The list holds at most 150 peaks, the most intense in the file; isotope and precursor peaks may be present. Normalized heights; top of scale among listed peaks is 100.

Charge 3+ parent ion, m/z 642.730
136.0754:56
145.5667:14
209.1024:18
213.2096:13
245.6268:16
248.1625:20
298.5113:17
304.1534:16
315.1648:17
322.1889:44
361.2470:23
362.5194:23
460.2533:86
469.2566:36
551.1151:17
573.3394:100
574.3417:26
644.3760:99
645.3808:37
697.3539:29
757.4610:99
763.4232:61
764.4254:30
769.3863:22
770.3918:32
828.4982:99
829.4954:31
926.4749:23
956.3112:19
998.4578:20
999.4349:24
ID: LNSIKKLSTIALALGVER [90%]
PTMs: none
Theoretical neutral mass: 1925.1673 Da
Share of listed intensity explained: 51%
Cleavages seen: 6 of 17
Annotated peaks:
ion	m/z
y4	460.2533
y5 +L	573.3394
y6 +A	644.3760
y7 +L	757.4610
y8 +A	828.4982
b3 +LNS	315.1648
y5 isotope	574.3417
y6 isotope	645.3808
y8 isotope	829.4954

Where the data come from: The sample was obtained from Homo sapiens. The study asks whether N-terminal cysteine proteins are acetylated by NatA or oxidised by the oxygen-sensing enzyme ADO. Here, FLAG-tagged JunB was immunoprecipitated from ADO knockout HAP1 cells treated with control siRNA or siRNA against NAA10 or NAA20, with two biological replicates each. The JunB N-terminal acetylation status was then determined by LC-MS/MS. Recorded for this sample: strain: HAP1; material: cells; genotype: ADO knockout, transfected with JUNB-FLAG plasmid; health: chronic myelogenous leukemia derived cell line; treatment: non-targeting control siRNA; dose: 25 nM siRNA; medium: IMDM; extract: JUNB-FLAG immunoprecipitation (Flag-Trap), Arg-C digest. Instrument: Orbitrap Eclipse (fragmentation by HCD).